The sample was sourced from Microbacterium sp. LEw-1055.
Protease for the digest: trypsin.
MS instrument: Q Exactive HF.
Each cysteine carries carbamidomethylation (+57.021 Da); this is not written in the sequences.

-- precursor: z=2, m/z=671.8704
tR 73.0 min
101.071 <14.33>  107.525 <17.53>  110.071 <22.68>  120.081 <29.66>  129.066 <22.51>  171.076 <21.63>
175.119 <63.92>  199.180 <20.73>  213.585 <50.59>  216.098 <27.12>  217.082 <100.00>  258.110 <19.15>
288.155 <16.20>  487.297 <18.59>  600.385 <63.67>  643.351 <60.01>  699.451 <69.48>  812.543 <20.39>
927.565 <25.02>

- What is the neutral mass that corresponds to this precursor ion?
  Evaluating 2 × (m/z − 1.00728) gives 1341.726 Da.

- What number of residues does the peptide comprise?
  Length: 13 residues.

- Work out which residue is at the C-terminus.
  That is arginine (R).

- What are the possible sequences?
  TDAQDIVIVAAAR (firm)

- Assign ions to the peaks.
  m/z 175.119: y(1)
m/z 487.297: y(5)
m/z 600.385: y(6)
m/z 699.451: y(7)
m/z 812.543: y(8)
m/z 927.565: y(9)
m/z 217.082: b(2)
m/z 101.071: imm Q

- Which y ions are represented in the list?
  y1, y5, y6, y7, y8 and y9.

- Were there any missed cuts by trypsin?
  No site was missed.

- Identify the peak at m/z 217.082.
  m/z 217.082 is b(2): the first 2 residues (TD), charge 1+.

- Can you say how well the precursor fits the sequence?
  The computed m/z is 671.8699; the error is therefore +0.8 ppm.